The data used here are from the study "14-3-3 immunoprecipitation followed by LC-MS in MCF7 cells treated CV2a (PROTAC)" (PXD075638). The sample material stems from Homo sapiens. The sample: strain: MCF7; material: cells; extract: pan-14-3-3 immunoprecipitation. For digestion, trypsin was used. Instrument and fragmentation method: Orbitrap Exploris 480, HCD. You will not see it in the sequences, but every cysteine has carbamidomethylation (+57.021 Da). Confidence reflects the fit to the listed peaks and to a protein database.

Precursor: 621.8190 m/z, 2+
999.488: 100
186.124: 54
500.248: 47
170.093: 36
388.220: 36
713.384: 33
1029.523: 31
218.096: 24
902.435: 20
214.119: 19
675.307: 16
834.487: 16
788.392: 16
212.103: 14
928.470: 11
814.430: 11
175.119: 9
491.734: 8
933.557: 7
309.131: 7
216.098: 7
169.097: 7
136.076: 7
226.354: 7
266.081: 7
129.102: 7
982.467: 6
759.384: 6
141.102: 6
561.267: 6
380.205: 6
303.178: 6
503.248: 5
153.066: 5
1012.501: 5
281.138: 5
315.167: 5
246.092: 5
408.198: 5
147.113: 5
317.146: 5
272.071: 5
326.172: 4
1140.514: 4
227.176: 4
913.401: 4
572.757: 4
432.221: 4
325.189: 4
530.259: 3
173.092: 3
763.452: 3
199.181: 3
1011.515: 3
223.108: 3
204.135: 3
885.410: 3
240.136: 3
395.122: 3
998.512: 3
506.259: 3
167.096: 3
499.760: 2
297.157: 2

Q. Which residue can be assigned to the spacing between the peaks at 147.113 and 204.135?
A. Here the gap is 57.022, a match for glycine (G) with its residue mass of 57.021.

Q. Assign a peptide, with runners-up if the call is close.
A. NVTNTPIDPSGK
Posterior probability: 0.99

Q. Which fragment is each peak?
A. 129.102 y(1)-H2O | 147.113 y(1) | 186.124 a(2) | 204.135 y(2) | 214.119 b(2) | 297.157 b(3)-H2O | 315.167 b(3) | 317.146 internal-TNT | 326.172 internal-PID | 388.220 y(4) | 503.248 y(5) | 506.259 y(10)-H2O++ | 530.259 b(5) | 713.384 y(7) | 814.430 y(8) | 928.470 y(9) | 1011.515 y(10)-H2O | 1012.501 y(10)-NH3 | 1029.523 y(10)

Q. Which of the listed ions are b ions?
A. b2, b3 and b5.

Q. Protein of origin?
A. Signal-induced proliferation-associated 1-like protein 1 (SIPA1L1, O43166), residues 820 to 831.